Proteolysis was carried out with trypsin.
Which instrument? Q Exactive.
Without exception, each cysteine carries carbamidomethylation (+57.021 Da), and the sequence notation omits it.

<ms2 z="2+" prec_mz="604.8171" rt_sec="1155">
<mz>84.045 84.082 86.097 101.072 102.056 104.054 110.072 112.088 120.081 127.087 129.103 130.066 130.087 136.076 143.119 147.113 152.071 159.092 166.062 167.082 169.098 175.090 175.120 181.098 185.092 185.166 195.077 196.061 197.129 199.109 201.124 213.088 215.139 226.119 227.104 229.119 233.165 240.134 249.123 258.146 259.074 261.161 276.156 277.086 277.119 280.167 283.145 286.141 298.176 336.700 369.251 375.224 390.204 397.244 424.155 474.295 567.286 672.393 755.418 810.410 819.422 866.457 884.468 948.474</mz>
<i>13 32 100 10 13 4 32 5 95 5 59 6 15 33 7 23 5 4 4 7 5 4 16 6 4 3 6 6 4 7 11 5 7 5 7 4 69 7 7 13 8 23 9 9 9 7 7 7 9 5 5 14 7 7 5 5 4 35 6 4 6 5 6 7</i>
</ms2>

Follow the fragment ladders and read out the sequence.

Neutral precursor mass: 1207.620 Da, from m/z 604.8171 at charge 2+.

y-ion ladder, read starting at the C-terminus, from H2O plus a proton (19.018):
y1 147.113: +128.095 = K
y2 276.156: +129.043 = E
y3 375.224: +99.068 = V
y4 474.295: +99.071 = V
y6 672.393: +198.098 = a gap that fits P + T (order open)
y8 948.474: +276.081 = a gap that fits E + M(+15.99) (order open)
MH+ - last y ion: 260.15 = a gap that fits F + L/I (order open)

b ions: N-terminus first, starting mass one proton (1.007):
b2 261.161: +260.154 = a gap that fits F + L/I (order open)
b3 390.204: +129.043 = E

The complement of y 672.393 lies 147.04 from b 390.204: M(+15.99)

Reading, N- to C-terminus: <gap 260.154>EM(ox)<gap 198.098>VVEK (unresolved stretches are given as masses).

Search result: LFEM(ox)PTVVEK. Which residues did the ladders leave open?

LF accounts for the 260.154 gap (calc. 260.152).
PT accounts for the 198.098 gap (calc. 198.100).
Total: 1207.616 Da calculated, 1207.620 Da from the precursor.

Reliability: high, 99%
Marked peaks:
86.097 immonium L/I
120.081 immonium F
233.165 a2
129.103 y1-H2O
672.393 y6
84.082 immonium K-NH3
147.113 y1
261.161 b2
130.087 y1-NH3
375.224 y3
84.045 immonium E-H2O
102.056 immonium E
258.146 y2-H2O
201.124 int. TV
298.176 int. PTV
277.119 int. FE
276.156 y2
277.086 int. EM(ox)
259.074 int. EM(ox)-H2O
280.167 int. PTV-H2O
390.204 b3
397.244 int. PTVV
948.474 y8
249.123 int. FE-CO
199.109 int. PT
181.098 int. PT-H2O
474.295 y4
424.155 int. FEM(ox)
336.700 y6(2+)
229.119 int. VE
104.054 immonium M